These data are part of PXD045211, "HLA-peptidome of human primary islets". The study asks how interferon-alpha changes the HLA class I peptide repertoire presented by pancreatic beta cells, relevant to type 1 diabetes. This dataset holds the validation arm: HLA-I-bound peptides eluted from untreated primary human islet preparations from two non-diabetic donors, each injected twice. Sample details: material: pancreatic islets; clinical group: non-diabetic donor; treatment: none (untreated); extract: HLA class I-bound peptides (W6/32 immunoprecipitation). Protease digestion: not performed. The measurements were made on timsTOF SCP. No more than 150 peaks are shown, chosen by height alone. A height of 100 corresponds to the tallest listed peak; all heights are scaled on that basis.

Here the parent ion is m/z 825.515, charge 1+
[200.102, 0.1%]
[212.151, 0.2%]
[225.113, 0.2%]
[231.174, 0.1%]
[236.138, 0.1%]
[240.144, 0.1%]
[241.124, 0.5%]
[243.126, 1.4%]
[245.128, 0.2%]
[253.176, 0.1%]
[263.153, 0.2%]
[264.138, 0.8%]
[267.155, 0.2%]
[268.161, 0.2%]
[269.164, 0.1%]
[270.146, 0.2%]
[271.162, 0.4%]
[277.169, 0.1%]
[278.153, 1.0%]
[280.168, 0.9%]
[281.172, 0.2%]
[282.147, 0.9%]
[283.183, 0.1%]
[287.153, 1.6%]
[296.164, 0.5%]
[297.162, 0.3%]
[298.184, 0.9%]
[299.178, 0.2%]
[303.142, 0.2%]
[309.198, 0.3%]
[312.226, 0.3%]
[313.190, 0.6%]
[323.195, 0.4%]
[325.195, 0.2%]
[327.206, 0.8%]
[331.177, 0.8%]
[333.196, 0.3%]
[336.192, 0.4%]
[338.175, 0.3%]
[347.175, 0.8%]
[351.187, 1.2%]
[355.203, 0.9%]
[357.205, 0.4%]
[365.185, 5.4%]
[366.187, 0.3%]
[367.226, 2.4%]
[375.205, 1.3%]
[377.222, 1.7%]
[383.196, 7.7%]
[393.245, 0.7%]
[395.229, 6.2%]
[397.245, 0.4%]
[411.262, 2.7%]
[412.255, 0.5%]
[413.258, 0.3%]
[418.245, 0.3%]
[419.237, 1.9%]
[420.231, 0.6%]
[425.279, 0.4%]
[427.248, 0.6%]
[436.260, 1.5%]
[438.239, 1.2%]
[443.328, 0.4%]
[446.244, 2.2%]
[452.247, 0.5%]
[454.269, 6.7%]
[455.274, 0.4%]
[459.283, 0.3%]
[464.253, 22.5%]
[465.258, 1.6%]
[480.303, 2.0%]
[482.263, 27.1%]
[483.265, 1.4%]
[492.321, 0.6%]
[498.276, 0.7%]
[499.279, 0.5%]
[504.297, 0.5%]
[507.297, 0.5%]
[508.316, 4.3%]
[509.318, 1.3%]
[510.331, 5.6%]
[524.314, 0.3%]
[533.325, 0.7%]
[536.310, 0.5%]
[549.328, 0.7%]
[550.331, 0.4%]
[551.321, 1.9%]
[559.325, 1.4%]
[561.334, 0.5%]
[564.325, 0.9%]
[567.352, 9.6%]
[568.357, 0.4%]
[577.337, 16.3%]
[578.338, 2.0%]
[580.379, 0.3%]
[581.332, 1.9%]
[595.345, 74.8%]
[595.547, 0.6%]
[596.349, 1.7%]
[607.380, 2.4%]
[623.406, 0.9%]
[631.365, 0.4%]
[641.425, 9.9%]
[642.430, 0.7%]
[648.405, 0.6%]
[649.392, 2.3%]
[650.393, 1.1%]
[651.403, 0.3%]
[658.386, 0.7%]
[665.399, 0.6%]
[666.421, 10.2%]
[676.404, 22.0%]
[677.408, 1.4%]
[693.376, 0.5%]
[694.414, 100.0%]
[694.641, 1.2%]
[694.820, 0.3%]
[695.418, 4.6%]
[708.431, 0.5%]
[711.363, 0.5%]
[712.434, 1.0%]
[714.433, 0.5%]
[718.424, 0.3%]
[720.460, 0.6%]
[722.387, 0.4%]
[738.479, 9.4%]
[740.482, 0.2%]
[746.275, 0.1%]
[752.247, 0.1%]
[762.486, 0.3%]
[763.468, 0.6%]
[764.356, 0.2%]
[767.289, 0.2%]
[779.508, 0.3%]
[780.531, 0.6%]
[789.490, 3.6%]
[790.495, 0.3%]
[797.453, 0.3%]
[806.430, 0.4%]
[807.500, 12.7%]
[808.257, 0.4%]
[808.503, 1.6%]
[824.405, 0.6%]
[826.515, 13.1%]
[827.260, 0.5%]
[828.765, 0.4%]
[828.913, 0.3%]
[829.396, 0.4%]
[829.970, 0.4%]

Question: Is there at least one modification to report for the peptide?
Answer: Negative.

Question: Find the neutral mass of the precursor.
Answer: The expression (m/z − 1.00728) × 1 evaluates to 824.508 Da.

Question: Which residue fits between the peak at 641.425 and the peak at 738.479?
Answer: The gap comes to 97.054. The residue that fits is proline (P), residue mass 97.053.

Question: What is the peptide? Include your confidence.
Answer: SPPTVLVI (90%); alternatively SLPPSIVL (10%)
Different peptides fit this precursor.

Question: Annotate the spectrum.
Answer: {"231.174": "y2", "278.153": "internal PPT-H2O", "282.147": "b3", "296.164": "internal PPT", "312.226": "internal VLV", "355.203": "a4", "365.185": "b4-H2O", "366.187": "b4-H2O 13C", "383.196": "b4", "395.229": "internal PPTV", "411.262": "internal PTVL", "443.328": "y4", "454.269": "a5", "455.274": "a5 13C", "464.253": "b5-H2O", "465.258": "b5-H2O 13C", "482.263": "b5", "483.265": "b5 13C", "508.316": "internal PPTVL", "509.318": "internal PPTVL 13C", "510.331": "internal PTVLV", "567.352": "a6", "568.357": "a6 13C", "577.337": "b6-H2O", "578.338": "b6-H2O 13C", "595.345": "b6", "596.349": "b6 13C", "607.380": "internal PPTVLV", "641.425": "y6", "642.430": "y6 13C", "666.421": "a7", "676.404": "b7-H2O", "677.408": "b7-H2O 13C", "694.414": "b7", "695.418": "b7 13C", "720.460": "y7-H2O", "738.479": "y7", "807.500": "parent-H2O", "808.503": "parent-H2O 13C"}

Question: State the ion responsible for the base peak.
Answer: m/z 694.414 is labelled b7, which refers to the first 7 residues (SPPTVLV), charge 1+.

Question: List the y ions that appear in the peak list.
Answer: y2, y4, y6 and y7.

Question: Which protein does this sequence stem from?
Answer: NAD(P)H-hydrate epimerase (NAXE, Q8NCW5), residues 107 to 114.

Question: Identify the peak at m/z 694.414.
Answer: The signal at m/z 694.414 is annotated b7: the first 7 residues (SPPTVLV), charge 1+.